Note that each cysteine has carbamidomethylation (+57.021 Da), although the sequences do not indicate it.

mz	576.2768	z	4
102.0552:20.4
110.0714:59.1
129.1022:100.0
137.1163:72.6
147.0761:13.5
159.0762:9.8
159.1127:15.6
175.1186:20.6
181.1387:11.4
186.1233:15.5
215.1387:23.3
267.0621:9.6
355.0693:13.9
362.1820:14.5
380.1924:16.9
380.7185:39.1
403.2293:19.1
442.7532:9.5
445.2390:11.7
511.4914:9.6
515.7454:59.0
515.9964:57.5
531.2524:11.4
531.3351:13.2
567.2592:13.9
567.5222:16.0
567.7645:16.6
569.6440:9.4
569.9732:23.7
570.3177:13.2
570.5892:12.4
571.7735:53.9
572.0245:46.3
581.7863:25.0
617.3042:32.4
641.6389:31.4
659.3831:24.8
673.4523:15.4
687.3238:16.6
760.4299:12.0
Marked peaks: y_1 = 175.12 | y_3 = 403.23 | y_6 = 659.38 | y_7 = 760.43 | y_7++ = 380.72 | y_8++ = 445.24 | y_11++ = 581.79 | y_12++ = 617.30 | y_20+++ = 641.64 | y_21+++ = 687.32 | y_21++++ = 515.75 | b_3 = 380.19 | b_3-H2O = 362.18 | a_1 = 102.06 | a_2 = 215.14 | precursor-H2O++++ = 571.77 | precursor-NH3++++ = 572.02 | int TG = 159.08 | int GK = 186.12 | imm. H = 110.07 | y_21++++ isotope = 516.00
Interpretation: ELHGEGSSSGKATGDETGAKVER [90%]
Modified residues: none
Precursor error: -2.3 ppm
Bond coverage: 9 of 22
From protein: Small ribosomal subunit protein eS1 (RPS3A, P61247)
Residues: 230-252
Organism: Homo sapiens
Measured neutral mass: 2301.078 Da
Order taken from the database: E1-L2, G4-K11, T13-D15, G18-K20, V21-E22

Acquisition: Sample from Homo sapiens. The sample: material: cell lysate; method: SILAC, Q Exactive; silac pair: MCF-10A vs MCF-7. Note that fragmentation was by HCD.